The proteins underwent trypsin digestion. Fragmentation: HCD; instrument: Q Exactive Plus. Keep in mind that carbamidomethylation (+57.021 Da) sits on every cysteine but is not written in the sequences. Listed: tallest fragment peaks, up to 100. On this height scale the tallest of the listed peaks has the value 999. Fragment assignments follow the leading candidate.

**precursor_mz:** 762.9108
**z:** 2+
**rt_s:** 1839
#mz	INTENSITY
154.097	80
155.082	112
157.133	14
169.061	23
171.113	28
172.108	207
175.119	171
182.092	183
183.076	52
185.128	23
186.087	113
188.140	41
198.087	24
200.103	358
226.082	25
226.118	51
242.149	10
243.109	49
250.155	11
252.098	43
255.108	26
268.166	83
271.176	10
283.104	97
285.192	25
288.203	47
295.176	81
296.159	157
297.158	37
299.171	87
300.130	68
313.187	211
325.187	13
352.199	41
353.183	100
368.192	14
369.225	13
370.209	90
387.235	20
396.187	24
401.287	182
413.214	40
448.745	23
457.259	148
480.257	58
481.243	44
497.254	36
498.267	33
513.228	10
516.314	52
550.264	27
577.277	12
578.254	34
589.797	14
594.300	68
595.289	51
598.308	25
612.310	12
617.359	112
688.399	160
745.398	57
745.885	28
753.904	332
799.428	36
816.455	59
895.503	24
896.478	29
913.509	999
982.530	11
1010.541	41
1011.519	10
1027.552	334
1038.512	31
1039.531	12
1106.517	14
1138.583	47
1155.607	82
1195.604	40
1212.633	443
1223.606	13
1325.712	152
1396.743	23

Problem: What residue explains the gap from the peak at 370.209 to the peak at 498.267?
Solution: The residue mass of glutamine (Q) is 128.059, which matches the gap of 128.058.

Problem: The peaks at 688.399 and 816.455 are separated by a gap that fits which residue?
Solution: The spacing comes out at 128.056. That corresponds to glutamine (Q), residue mass 128.059.

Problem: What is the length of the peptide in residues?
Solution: A total of 14 residues.

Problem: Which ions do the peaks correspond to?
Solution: y1 at 175.119, y2 at 288.203, y3 at 401.287, y4 at 516.314, y5 at 617.359, y6 at 688.399, y7 at 816.455, y8 at 913.509, y8^2+ at 457.259, y9 at 1027.552, y10 at 1155.607, y11 at 1212.633, y12 at 1325.712, y13 at 1396.743, b2 at 200.103, b3 at 313.187, b4 at 370.209, b5 at 498.267, b6 at 612.310, y2-NH3 at 271.176, y7-NH3 at 799.428, y8-H2O at 895.503, y8-NH3 at 896.478, y8-NH3^2+ at 448.745, y10-NH3 at 1138.583, y11-NH3 at 1195.604, y11-NH3^2+ at 598.308, b2-H2O at 182.092, b2-NH3 at 183.076, b3-H2O at 295.176, b3-NH3 at 296.159, b4-H2O at 352.199, b4-NH3 at 353.183, b5-H2O at 480.257, b5-NH3 at 481.243, b6-H2O at 594.300, b6-NH3 at 595.289, b11-H2O at 1106.517, a2 at 172.108, a3 at 285.192, parent-H2O^2+ at 753.904, internal AI-CO at 157.133, internal IG at 171.113, internal AI at 185.128, internal GQ at 186.087, internal PQ at 226.118, internal AIG at 242.149, internal QN at 243.109, internal PQA at 297.158, internal IGQ at 299.171, internal GQN at 300.130, internal IGQN at 413.214, internal PQATD at 513.228

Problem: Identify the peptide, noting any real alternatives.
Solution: QAIGQNPQATDLIR
Match probability: 0.99